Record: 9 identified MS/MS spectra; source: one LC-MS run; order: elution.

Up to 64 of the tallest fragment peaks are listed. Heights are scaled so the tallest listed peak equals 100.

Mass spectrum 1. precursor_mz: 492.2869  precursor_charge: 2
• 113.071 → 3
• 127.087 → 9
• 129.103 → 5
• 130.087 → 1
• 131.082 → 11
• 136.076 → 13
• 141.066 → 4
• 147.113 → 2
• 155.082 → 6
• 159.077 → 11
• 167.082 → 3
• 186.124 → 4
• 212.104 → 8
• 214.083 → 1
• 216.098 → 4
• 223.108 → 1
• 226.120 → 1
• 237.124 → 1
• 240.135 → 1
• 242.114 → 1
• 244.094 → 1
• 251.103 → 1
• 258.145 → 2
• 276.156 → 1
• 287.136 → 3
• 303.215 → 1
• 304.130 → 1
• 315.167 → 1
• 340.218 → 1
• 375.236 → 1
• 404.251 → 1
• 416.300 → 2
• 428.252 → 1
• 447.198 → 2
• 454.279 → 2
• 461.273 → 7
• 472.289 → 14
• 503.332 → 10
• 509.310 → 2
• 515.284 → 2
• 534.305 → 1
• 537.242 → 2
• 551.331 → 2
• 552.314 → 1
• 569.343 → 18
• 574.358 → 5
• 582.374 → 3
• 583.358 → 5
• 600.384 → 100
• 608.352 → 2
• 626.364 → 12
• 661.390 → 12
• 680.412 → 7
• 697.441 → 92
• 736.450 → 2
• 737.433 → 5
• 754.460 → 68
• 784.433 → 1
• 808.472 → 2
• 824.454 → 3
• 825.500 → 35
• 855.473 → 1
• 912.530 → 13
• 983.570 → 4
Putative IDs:
  ASAGPPSLRK, 99%
Modified residues: none; Molecular formula: C42H74N14O13; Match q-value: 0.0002
Ion assignments: 127.087: GP-CO internal, 129.103: y1-H2O, 130.087: y1-NH3, 131.082: a2, 141.066: b2-H2O, 147.113: y1, 155.082: GP internal, 159.077: b2, 212.104: b3-H2O, 216.098: SAG internal, 226.120: AGP internal, 287.136: b4, 303.215: y2, 340.218: y6-H2O 2+, 404.251: y8-H2O 2+, 416.300: y3, 454.279: PSLR internal, 503.332: y4, 551.331: PPSLR internal, 582.374: y5-H2O, 583.358: y5-NH3, 600.384: y5, 680.412: y6-NH3, 697.441: y6, 736.450: y7-H2O, 737.433: y7-NH3, 754.460: y7, 808.472: y8-NH3, 825.500: y8, 912.530: y9, 983.570: prec

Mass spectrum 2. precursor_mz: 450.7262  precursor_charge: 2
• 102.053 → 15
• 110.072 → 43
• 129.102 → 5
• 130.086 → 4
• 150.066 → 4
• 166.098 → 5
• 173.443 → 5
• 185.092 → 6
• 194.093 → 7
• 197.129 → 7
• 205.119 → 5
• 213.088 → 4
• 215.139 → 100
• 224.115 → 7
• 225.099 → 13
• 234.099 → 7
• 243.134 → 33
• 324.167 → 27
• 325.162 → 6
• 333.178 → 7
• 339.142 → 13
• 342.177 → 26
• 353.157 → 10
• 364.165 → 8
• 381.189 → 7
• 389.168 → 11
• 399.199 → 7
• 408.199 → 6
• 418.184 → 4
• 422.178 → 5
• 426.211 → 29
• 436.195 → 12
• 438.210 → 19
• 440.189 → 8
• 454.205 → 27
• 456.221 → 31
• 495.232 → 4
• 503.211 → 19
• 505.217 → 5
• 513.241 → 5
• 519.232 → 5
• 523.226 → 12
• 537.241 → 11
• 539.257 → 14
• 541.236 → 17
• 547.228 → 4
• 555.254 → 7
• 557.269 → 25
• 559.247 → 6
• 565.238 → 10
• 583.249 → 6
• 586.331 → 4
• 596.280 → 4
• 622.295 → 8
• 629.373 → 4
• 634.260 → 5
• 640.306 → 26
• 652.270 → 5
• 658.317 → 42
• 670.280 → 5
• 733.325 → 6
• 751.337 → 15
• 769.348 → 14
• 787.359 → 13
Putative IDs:
  LETTGGHSV, 99%
Modified residues: none; Molecular formula: C37H61N11O15; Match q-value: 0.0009
Ion assignments: 110.072: imm H, 205.119: y2, 215.139: a2, 225.099: HS internal, 243.134: b2, 324.167: y3-H2O, 339.142: GGHS internal, 342.177: y3, 353.157: TGGH internal, 381.189: y4-H2O, 389.168: ETTG internal, 399.199: y4, 438.210: y5-H2O, 456.221: y5, 539.257: y6-H2O, 557.269: y6, 640.306: y7-H2O, 658.317: y7, 769.348: y8-H2O, 787.359: y8

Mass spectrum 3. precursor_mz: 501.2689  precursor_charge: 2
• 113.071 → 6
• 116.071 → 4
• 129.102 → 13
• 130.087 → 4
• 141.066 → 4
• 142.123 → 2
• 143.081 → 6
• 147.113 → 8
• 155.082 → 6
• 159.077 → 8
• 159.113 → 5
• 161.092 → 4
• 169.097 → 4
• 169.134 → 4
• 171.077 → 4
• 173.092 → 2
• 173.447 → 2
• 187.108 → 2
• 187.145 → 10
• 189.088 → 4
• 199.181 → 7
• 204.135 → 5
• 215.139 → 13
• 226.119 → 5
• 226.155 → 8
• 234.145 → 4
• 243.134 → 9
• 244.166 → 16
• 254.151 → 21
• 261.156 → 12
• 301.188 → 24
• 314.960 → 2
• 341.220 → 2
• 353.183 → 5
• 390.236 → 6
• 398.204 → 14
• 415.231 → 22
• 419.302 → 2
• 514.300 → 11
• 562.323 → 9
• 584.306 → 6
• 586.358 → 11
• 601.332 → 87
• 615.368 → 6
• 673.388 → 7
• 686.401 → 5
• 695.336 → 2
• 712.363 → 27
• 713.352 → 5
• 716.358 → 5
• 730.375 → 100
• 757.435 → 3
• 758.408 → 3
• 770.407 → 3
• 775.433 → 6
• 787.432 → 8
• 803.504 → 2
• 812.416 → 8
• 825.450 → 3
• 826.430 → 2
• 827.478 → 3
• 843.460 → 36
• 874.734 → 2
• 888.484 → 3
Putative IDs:
  GTLESVNGPK, 99%
Modified residues: none; Molecular formula: C42H72N12O16; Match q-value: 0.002
Ion assignments: 129.102: y1-H2O, 130.087: y1-NH3, 141.066: b2-H2O, 147.113: y1, 155.082: GP internal, 159.077: b2, 159.113: SV-CO internal, 169.097: SV-H2O internal, 187.108: SV internal, 187.145: TL-CO internal, 215.139: TL internal, 226.155: y2-H2O, 243.134: LE internal, 244.166: y2, 254.151: b3-H2O, 301.188: y3, 398.204: y4-NH3, 415.231: y4, 514.300: y5, 584.306: y6-NH3, 601.332: y6, 712.363: y7-H2O, 713.352: y7-NH3, 730.375: y7, 825.450: y8-H2O, 826.430: y8-NH3, 843.460: y8

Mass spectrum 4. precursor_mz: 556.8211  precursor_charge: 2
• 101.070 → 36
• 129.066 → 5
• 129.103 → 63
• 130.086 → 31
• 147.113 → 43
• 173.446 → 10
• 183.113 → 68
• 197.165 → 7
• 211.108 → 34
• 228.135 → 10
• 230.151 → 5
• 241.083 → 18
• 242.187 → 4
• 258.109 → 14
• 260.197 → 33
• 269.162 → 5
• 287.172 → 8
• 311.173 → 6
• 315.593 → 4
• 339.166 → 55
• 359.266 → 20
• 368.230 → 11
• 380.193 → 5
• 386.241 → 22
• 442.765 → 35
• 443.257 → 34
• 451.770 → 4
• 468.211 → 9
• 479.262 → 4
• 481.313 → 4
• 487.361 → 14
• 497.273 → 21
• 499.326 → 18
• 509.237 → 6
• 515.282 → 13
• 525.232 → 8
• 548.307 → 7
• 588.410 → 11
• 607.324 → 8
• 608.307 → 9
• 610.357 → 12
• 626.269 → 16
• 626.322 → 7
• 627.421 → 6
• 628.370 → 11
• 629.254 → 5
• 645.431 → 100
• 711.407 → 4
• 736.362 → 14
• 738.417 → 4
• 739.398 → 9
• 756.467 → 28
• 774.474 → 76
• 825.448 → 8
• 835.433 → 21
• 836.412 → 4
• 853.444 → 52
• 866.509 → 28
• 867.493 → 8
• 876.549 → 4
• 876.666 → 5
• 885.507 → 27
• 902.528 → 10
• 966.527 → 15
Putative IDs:
  (pyro)-QVQEGTKVLK, 99%
Modified residues: cyclisation to pyroglutamate on the N-terminus; Molecular formula: C49H85N13O16; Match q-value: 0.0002
Ion assignments: 101.070: imm Q, 129.103: y1-H2O, 130.086: y1-NH3, 147.113: y1, 183.113: a2, 211.108: b2, 228.135: VQ internal, 230.151: TK internal, 242.187: y2-H2O, 258.109: QE internal, 260.197: y2, 269.162: GTK-H2O internal, 287.172: GTK internal, 311.173: a3, 339.166: b3, 359.266: y3, 386.241: GTKV internal, 442.765: y8-H2O 2+, 443.257: y8-NH3 2+, 451.770: y8 2+, 468.211: b4, 487.361: y4, 525.232: b5, 548.307: prec-NH3 2+, 588.410: y5, 627.421: y6-H2O, 645.431: y6, 736.362: b7-H2O, 756.467: y7-H2O, 774.474: y7, 825.448: a8, 835.433: b8-H2O, 836.412: b8-NH3, 853.444: b8, 885.507: y8-NH3, 902.528: y8, 966.527: b9

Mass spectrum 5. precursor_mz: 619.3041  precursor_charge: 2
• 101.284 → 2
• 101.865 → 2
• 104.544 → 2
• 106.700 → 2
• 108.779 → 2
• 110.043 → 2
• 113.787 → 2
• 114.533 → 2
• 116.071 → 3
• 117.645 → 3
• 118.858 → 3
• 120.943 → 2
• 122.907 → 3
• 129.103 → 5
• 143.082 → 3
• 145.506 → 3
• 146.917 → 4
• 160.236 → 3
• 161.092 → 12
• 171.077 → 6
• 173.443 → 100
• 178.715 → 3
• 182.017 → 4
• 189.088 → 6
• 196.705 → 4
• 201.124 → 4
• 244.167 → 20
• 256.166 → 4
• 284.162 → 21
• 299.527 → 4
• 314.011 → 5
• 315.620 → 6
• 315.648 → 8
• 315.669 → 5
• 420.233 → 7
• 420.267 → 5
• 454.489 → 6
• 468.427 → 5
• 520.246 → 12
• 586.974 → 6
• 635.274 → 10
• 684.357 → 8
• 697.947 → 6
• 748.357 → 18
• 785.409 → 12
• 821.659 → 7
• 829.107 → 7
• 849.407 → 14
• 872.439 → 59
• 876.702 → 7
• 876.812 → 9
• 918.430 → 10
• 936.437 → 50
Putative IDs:
  STISTLDEM(ox)PK, 99%
Modified residues: oxidation on M9; Molecular formula: C51H88N12O21S; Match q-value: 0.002
Ion assignments: 129.103: y1-H2O, 161.092: a2, 171.077: b2-H2O, 189.088: b2, 244.167: y2, 284.162: b3-H2O, 520.246: y4, 635.274: y5, 684.357: y6-CH4SO, 748.357: y6, 785.409: y7-CH4SO, 849.407: y7, 872.439: y8-CH4SO, 918.430: y8-H2O, 936.437: y8

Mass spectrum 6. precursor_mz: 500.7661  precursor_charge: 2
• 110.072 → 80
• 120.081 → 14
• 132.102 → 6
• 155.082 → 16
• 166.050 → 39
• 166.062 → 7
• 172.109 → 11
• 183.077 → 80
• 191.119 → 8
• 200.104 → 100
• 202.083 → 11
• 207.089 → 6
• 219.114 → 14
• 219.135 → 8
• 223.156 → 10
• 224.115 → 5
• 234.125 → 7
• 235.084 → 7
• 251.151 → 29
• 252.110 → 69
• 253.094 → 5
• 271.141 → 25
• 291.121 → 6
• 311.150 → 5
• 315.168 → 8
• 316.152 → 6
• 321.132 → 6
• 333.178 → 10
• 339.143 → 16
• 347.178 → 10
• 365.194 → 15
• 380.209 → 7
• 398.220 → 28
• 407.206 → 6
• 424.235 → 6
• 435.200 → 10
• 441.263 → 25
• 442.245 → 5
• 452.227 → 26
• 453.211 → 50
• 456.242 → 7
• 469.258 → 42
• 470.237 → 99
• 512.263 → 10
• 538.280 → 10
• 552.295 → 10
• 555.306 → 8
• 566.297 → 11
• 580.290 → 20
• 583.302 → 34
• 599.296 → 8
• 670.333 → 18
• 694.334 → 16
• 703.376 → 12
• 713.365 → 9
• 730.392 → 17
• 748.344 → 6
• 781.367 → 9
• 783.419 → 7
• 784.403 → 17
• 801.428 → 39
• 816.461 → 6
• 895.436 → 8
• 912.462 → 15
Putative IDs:
  AQAFIHNSL, 99%
Modified residues: none; Molecular formula: C45H69N13O13; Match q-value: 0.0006
Ion assignments: 110.072: imm H, 120.081: imm F, 132.102: y1, 172.109: a2, 183.077: b2-NH3, 191.119: AF-CO internal, 200.104: b2, 202.083: NS internal, 219.114: AF internal, 219.135: y2, 223.156: IH-CO internal, 224.115: HN-CO internal, 251.151: IH internal, 252.110: HN internal, 271.141: b3, 315.168: y3-H2O, 316.152: y3-NH3, 321.132: HNS-H2O internal, 333.178: y3, 339.143: HNS internal, 365.194: IHN internal, 398.220: FIH internal, 452.227: y4-H2O, 453.211: y4-NH3, 456.242: y8-H2O 2+, 469.258: AFIH internal, 470.237: y4, 512.263: FIHN internal, 566.297: y5-NH3, 713.365: y6-NH3, 730.392: y6, 783.419: y7-H2O, 784.403: y7-NH3, 801.428: y7, 912.462: y8-NH3

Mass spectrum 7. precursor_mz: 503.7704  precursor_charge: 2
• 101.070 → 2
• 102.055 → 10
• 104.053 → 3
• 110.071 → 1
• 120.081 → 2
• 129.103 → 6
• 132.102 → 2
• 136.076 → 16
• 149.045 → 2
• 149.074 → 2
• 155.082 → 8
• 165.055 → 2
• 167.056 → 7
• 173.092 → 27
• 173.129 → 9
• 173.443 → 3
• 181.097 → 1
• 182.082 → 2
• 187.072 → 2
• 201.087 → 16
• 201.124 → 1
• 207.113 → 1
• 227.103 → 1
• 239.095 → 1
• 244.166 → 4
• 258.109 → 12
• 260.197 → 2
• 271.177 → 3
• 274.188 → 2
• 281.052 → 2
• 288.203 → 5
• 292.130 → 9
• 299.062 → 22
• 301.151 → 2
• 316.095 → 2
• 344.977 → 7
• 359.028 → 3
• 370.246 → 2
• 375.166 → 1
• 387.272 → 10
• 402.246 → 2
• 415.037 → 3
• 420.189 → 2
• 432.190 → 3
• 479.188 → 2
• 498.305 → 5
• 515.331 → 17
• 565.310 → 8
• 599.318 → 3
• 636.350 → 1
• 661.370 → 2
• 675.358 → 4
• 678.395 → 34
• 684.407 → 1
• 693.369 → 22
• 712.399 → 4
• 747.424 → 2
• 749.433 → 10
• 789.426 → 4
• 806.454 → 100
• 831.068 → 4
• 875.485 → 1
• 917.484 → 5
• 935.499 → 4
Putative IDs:
  AEGAYQVRL, 99%
Modified residues: none; Molecular formula: C44H71N13O14; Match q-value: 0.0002
Ion assignments: 101.070: imm Q, 102.055: imm E, 132.102: y1, 136.076: imm Y, 173.092: a2, 187.072: EG internal, 201.087: b2, 258.109: b3, 271.177: y2-NH3, 288.203: y2, 292.130: YQ internal, 370.246: y3-NH3, 387.272: y3, 420.189: GAYQ internal, 498.305: y4-NH3, 515.331: y4, 661.370: y5-NH3, 678.395: y5, 749.433: y6, 789.426: y7-NH3, 806.454: y7, 917.484: y8-H2O, 935.499: y8

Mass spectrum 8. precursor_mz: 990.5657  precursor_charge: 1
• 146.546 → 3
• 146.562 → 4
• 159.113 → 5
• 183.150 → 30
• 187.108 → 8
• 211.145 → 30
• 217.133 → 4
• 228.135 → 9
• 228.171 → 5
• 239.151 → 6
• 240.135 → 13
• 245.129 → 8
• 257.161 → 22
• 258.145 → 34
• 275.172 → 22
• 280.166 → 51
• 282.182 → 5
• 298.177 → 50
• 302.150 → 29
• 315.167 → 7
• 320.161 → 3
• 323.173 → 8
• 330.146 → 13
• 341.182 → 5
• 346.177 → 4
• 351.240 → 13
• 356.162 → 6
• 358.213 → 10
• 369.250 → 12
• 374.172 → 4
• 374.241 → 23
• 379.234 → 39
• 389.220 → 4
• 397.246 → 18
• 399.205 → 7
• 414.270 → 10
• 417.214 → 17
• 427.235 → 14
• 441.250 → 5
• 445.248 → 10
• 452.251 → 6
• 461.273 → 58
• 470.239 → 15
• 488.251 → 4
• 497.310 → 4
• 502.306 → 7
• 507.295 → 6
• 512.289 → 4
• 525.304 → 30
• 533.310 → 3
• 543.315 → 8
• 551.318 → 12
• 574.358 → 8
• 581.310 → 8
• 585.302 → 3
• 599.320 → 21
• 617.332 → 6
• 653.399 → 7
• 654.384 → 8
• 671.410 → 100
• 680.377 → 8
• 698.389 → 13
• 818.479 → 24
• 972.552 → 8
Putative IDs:
  ATFPLSVQK, 99%
Modified residues: none; Molecular formula: C46H75N11O13; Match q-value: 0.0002
Ion assignments: 257.161: y2-H2O, 275.172: y2, 280.166: PLS-H2O internal, 298.177: PLS internal, 315.167: SVQ internal, 320.161: b3, 346.177: TFP internal, 358.213: FPL internal, 374.241: y3, 389.220: a4, 397.246: PLSV internal, 399.205: b4-H2O, 417.214: b4, 445.248: FPLS internal, 461.273: y4, 512.289: b5-H2O, 525.304: PLSVQ internal, 574.358: y5, 599.320: b6-H2O, 617.332: b6, 653.399: y6-H2O, 654.384: y6-NH3, 671.410: y6, 698.389: b7-H2O, 818.479: y7, 972.552: prec-H2O

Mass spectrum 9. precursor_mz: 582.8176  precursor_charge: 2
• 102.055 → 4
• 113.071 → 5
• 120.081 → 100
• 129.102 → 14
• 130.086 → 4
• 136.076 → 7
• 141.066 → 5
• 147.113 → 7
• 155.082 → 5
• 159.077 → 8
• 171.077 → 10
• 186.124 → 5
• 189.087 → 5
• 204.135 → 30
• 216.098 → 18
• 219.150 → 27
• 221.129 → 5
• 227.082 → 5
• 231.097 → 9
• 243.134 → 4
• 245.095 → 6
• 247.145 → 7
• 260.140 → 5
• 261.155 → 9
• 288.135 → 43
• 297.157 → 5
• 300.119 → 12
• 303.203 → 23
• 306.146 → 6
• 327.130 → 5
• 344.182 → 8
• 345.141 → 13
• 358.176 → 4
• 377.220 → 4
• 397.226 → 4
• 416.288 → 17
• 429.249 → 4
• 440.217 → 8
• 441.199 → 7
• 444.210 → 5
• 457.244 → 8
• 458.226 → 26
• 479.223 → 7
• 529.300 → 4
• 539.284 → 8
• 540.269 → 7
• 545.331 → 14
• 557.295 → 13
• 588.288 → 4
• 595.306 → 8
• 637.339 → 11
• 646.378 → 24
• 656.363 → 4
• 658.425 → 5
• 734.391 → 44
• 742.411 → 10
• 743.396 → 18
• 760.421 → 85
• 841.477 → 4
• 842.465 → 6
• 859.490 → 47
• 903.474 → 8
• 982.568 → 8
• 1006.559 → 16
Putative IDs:
  GTFVNTELVGK, 99%
Modified residues: none; Molecular formula: C52H85N13O17; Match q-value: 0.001
Ion assignments: 102.055: imm E, 120.081: imm F, 129.102: y1-H2O, 130.086: y1-NH3, 141.066: b2-H2O, 147.113: y1, 159.077: b2, 186.124: y2-H2O, 204.135: y2, 216.098: NT internal, 219.150: FV-CO internal, 231.097: TE internal, 243.134: EL internal, 247.145: FV internal, 288.135: b3-H2O, 303.203: y3, 306.146: b3, 327.130: NTE-H2O internal, 344.182: TEL internal, 345.141: NTE internal, 416.288: y4, 444.210: VNTE internal, 458.226: NTEL internal, 545.331: y5, 646.378: y6, 742.411: y7-H2O, 743.396: y7-NH3, 760.421: y7, 841.477: y8-H2O, 842.465: y8-NH3, 859.490: y8, 1006.559: y9

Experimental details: This sample is of Homo sapiens origin. Protease: none. Acquisition was done on Orbitrap Fusion.